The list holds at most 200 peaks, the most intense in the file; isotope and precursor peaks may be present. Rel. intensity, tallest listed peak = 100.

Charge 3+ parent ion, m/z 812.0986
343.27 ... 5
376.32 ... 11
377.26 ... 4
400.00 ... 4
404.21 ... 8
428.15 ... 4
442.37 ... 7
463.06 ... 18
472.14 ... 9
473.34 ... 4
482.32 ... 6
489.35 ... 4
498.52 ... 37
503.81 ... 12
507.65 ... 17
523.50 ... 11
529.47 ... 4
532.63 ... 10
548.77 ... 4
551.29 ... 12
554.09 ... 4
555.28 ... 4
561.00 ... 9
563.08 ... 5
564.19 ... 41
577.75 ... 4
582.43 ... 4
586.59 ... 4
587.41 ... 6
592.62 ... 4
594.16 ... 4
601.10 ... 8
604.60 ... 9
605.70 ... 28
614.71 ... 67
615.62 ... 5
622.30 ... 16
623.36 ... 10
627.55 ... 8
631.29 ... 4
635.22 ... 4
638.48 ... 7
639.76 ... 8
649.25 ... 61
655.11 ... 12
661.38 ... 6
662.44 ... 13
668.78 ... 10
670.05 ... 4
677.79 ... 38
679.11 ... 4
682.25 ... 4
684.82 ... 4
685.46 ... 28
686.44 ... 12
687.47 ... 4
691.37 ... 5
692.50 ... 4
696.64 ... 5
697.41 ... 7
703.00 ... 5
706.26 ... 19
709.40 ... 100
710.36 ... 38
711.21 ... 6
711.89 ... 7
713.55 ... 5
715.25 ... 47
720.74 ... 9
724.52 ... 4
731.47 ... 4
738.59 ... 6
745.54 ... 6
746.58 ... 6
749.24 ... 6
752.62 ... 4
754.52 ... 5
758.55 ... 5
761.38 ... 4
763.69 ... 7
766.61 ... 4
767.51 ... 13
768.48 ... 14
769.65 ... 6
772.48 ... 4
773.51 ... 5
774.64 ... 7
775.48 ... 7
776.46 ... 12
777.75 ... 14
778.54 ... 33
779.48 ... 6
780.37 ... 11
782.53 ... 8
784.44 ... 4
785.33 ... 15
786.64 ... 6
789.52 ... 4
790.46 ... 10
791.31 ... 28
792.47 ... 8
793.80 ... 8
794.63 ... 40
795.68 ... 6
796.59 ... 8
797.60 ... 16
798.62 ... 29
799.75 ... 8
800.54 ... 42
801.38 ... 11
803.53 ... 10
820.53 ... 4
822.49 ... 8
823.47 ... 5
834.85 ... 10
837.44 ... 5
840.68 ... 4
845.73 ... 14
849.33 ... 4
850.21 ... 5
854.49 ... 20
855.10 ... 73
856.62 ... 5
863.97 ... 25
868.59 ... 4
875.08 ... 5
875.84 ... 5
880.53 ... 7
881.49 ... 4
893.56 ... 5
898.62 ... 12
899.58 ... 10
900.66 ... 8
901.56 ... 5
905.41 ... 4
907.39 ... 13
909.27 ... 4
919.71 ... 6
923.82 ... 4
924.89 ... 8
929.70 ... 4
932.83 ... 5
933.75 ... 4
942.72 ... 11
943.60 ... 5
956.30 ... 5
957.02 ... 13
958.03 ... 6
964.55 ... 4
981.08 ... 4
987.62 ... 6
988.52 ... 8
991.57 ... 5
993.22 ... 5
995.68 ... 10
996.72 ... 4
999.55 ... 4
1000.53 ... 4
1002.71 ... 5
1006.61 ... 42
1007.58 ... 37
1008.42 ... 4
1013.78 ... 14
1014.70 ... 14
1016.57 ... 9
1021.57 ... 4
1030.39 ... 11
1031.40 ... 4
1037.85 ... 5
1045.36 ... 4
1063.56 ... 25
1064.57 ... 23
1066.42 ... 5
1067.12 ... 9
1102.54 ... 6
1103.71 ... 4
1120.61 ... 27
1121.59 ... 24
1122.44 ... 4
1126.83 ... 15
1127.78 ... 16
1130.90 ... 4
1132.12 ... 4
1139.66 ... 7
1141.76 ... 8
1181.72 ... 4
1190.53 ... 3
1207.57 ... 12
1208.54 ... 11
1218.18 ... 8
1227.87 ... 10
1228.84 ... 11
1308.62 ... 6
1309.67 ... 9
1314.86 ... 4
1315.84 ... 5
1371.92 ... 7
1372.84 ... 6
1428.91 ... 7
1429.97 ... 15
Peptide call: (tmt)-LVSGVLGSALTSGGPSLSAM(ox)GN(deam)GR (90%)
Mods: a TMT 6/10/11-plex tag on the N-terminus, oxidation on M20 and deamidation on N22
Monoisotopic mass: 2433.2736 Da
Precursor mass error: +0.1 ppm
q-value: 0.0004
Source protein: Lysine-specific demethylase 3B (KDM3B, Q7LBC6)
Position in protein: 701-724
Organism: Homo sapiens
Order not fixed by the main ion series: L1-V2, G4-V5, S8-A9, P15-S16, G21-R24
Explained peaks:
y4 404.21
b2 442.37
y10^2 503.81
b3 529.47
y5 551.29
y12^2 561.00
y13^2 604.60
y6 622.30
b12-H2O^2 649.25
y14^2 655.11
b5 685.46
y7 709.40
y7 M+1 710.36
b14^2 715.25
y17^2 790.46
b6 798.62
b6 M+1 799.75
y8 822.49
y8 M+1 823.47
b18^2 907.39
b8 or b19^2 942.72
b9-H2O 995.68
b9-H2O M+1 996.72
y10 1006.61
b9 1013.78
y11 1063.56
y12 1120.61
y12 M+1 1121.59
b10 1126.83
y13 1207.57
y13 M+1 1208.54
b11 1227.87
y14 1308.62
b12 1314.86
b13 1371.92
b13 M+1 1372.84
b14 1428.91

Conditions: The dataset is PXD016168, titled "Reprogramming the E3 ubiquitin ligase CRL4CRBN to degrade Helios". organism=Homo sapiens. The peptides come from proteins digested with trypsin. Spectra were acquired by CID fragmentation; the instrument was Orbitrap Fusion Lumos. Fragments were measured at unit resolution, so match them within 0.5 m/z.